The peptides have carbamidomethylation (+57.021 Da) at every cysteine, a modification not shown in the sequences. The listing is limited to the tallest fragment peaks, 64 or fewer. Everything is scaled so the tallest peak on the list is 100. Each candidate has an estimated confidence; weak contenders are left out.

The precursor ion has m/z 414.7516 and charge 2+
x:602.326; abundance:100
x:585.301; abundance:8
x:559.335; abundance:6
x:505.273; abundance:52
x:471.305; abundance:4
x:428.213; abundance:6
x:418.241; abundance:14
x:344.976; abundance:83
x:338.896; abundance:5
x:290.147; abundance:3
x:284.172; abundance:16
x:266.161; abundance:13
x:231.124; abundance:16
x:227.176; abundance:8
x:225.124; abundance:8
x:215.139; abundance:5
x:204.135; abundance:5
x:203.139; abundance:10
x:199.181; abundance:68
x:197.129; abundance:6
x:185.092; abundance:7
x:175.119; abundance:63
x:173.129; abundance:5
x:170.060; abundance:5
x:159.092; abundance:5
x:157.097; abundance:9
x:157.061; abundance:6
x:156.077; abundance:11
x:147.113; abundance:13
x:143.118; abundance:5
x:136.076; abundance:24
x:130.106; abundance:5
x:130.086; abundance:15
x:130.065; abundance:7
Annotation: 175.12 y(1), 290.15 y(2), 418.24 y(3), 505.27 y(4), 602.33 y(5), 227.18 b(2), 585.30 y(5)-NH3, 199.18 a(2), 157.10 int PS-CO, 185.09 int PS, 428.21 int PSKD
Call: LLPSKDR
Match confidence: confident
Molecular formula: C36H65N11O11
Theoretical neutral mass: 827.4865 Da
Mass error: +2.6 ppm
Bond coverage: 5 of 6
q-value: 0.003
Observed mass: 827.489 Da

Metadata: The origin of the sample is Equus caballus. Recorded for this sample: material: synovial fluid; health: osteoarthritis; extract: ProteoMiner low-abundance protein enrichment, on-bead tryptic digest. Protease for the digest: trypsin. Acquisition was done on Q Exactive.